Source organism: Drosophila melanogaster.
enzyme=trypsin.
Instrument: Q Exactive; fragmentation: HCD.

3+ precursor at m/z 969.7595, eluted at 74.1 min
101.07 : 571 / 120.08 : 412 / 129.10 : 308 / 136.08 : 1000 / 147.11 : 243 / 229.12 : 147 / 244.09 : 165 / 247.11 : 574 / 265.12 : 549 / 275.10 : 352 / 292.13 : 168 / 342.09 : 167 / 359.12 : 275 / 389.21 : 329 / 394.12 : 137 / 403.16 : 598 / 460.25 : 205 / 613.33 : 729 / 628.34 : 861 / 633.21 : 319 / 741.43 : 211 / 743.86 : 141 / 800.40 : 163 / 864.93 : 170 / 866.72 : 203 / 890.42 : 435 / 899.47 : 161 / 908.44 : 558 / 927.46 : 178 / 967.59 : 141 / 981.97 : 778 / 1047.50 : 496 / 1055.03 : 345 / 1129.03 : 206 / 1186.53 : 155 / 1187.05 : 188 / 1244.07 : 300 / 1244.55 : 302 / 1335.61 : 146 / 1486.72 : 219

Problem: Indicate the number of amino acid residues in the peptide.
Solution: The peptide has 26 residues.

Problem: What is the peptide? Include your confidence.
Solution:
- EYQDDYMFSEITEEVERDPAAGGGAK (very strong)

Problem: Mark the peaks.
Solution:
m/z 101.07: immonium Q
m/z 120.08: immonium F
m/z 129.10: y1-H2O+
m/z 136.08: immonium Y
m/z 147.11: y1+
m/z 229.12: internal EV
m/z 244.09: internal QD
m/z 265.12: a2+
m/z 275.10: b2-H2O+
m/z 292.13: internal YQ
m/z 359.12: internal QDD
m/z 389.21: y5+
m/z 403.16: b3-H2O+
m/z 460.25: y6+
m/z 628.34: y8+
m/z 633.21: b5-H2O+
m/z 743.86: y15++
m/z 800.40: y16++
m/z 864.93: y17++
m/z 899.47: y10+
m/z 908.44: y18++
m/z 981.97: y19++
m/z 1047.50: y20++
m/z 1129.03: y21++
m/z 1186.53: y22++
m/z 1244.07: y23++
m/z 1486.72: y15+

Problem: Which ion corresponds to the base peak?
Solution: At m/z 136.08: immonium Y, corresponding to the immonium ion of tyrosine.

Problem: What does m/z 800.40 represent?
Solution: At m/z 800.40 the ion is y16++, which denotes the last 16 residues (ITEEVERDPAAGGGAK), charge 2+.

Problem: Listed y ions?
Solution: y1, y5, y6, y8, y10, y15, y16, y17, y18, y19, y20, y21, y22 and y23.